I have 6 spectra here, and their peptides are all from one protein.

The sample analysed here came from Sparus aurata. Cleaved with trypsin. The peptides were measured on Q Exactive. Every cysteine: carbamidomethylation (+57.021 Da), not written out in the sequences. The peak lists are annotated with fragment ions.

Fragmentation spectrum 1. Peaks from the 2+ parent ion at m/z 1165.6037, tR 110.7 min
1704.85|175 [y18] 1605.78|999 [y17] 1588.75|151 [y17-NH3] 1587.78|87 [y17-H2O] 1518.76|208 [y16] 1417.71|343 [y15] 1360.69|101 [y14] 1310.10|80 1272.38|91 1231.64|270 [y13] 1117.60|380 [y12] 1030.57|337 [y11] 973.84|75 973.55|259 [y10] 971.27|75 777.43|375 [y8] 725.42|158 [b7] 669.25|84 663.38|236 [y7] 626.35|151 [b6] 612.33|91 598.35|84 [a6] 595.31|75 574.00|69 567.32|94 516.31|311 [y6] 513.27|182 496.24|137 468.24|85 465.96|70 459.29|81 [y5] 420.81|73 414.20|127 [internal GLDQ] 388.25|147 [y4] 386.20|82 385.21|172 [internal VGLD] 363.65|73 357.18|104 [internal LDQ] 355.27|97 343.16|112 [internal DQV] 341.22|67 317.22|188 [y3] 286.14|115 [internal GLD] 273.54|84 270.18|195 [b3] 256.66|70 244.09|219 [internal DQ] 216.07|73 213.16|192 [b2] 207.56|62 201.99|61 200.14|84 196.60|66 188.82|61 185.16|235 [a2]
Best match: IVGLDQVSTGENSGPVNFGAAGLK
Reliability: almost certain

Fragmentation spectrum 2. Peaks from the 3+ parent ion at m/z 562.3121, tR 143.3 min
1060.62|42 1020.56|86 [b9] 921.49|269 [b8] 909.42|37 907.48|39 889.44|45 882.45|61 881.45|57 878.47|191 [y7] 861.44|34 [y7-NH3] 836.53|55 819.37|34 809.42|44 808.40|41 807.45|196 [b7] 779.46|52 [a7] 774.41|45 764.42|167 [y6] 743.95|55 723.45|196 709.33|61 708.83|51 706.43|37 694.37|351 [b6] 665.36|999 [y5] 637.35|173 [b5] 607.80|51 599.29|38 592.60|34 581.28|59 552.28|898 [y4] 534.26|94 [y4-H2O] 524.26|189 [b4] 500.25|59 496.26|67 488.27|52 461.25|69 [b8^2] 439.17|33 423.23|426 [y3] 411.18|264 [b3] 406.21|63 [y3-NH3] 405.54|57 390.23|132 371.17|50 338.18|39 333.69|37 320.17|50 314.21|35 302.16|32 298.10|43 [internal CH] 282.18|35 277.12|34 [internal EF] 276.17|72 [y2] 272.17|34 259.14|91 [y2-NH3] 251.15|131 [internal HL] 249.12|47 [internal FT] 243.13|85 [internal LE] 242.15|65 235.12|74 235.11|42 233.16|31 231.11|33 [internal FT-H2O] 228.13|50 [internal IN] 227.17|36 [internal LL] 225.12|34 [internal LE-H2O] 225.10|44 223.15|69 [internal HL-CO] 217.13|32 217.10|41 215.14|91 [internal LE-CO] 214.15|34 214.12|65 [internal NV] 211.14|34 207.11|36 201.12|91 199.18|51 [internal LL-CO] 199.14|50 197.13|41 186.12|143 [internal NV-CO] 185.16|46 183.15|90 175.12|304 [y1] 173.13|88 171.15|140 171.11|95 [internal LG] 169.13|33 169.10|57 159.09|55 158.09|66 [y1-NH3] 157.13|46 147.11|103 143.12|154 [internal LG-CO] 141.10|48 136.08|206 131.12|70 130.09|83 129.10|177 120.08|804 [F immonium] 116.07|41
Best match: LCHLLGINVLEFTR
Reliability: almost certain

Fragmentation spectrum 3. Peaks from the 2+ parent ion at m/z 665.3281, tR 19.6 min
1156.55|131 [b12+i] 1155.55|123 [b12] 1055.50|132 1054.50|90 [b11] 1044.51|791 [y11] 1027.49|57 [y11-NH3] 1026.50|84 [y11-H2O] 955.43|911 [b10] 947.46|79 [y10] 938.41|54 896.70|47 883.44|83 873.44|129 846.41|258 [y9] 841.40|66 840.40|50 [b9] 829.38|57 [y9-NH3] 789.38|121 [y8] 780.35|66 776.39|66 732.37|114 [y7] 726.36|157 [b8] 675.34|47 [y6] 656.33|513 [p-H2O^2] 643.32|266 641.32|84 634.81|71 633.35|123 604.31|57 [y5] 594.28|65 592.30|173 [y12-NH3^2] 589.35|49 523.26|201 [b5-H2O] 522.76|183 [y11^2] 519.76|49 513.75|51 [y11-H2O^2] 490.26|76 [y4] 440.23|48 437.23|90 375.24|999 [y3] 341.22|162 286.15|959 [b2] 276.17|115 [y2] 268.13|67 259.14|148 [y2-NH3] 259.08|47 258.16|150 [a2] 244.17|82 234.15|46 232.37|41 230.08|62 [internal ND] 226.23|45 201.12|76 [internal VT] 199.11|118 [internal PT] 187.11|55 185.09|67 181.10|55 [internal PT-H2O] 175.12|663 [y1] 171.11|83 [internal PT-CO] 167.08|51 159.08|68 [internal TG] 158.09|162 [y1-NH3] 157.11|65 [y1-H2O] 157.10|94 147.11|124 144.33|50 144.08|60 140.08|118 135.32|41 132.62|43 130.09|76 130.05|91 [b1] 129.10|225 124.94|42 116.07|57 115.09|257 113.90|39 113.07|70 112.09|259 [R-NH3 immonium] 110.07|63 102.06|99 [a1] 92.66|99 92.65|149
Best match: (ac)-SRPTGGGANDVTR
Reliability: almost certain

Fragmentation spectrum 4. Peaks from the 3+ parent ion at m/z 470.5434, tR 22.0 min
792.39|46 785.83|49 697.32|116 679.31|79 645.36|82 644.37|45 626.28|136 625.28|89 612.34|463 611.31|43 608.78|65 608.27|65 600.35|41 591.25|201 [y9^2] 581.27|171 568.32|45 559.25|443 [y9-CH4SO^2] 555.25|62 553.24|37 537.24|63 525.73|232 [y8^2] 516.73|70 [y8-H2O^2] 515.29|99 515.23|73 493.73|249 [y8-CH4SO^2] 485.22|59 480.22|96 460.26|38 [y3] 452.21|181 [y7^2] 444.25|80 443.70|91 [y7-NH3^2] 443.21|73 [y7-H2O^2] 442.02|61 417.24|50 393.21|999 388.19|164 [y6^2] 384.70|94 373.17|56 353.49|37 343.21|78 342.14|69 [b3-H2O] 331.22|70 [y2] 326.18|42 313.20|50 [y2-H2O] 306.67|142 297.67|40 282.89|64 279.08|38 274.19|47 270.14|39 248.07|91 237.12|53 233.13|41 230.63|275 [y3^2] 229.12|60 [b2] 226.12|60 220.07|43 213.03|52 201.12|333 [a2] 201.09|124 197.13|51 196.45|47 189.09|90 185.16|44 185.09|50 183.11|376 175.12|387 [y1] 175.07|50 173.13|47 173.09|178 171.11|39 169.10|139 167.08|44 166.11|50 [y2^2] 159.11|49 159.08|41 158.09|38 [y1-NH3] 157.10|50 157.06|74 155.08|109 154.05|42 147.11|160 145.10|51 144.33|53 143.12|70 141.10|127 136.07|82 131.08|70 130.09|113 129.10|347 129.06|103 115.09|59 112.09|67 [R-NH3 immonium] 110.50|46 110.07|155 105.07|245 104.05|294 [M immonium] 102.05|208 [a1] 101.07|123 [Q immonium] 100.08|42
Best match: EVMM(ox)QAEDERR
Reliability: almost certain

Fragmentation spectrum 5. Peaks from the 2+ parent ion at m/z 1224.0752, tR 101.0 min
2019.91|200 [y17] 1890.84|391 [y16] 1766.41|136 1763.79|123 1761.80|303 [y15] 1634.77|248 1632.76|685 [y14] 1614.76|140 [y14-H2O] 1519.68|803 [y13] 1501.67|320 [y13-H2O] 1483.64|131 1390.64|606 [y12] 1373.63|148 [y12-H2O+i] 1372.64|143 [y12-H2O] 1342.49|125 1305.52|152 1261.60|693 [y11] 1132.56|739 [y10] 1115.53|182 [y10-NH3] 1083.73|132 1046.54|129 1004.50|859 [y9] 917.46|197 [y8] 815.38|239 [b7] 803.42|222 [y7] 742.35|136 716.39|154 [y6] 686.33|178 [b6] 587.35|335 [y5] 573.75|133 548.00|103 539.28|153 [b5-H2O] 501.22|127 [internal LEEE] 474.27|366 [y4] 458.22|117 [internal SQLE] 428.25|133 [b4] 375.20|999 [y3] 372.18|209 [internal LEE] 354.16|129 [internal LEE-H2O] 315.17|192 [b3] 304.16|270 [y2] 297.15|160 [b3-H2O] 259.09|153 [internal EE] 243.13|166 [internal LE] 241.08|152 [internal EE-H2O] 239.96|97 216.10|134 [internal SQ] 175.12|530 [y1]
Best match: VSQLEEELEEEQSNSELVAER
Reliability: almost certain

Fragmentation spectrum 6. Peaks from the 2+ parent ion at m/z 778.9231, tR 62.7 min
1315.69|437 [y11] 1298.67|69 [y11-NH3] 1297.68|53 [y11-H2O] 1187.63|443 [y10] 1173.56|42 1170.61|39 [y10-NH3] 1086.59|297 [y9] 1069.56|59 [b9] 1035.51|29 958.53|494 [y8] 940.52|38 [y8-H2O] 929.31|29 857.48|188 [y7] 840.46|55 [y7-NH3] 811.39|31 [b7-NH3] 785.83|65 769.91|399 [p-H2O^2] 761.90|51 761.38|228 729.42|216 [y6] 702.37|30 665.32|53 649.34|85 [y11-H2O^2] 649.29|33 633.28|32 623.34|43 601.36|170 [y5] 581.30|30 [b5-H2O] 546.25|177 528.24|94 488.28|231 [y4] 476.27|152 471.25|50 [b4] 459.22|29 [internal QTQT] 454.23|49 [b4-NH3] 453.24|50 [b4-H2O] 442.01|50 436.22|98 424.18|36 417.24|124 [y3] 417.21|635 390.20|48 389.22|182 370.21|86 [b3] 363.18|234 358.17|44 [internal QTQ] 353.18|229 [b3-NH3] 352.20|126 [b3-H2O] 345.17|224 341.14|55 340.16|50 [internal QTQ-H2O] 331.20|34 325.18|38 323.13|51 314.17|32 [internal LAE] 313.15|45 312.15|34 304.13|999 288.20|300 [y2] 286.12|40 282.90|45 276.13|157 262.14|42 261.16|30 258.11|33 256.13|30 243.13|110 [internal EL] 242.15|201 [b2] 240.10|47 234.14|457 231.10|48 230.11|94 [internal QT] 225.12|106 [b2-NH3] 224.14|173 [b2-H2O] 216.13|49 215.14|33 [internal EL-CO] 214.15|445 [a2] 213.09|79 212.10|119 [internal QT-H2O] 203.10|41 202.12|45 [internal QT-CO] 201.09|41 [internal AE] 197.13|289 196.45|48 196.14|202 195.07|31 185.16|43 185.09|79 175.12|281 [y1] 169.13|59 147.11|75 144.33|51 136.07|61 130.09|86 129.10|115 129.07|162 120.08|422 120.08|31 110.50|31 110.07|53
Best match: QIQTQTQQLAELR
Reliability: almost certain

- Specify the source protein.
  Myosin-10-like (myh14, A0A671X9Y8).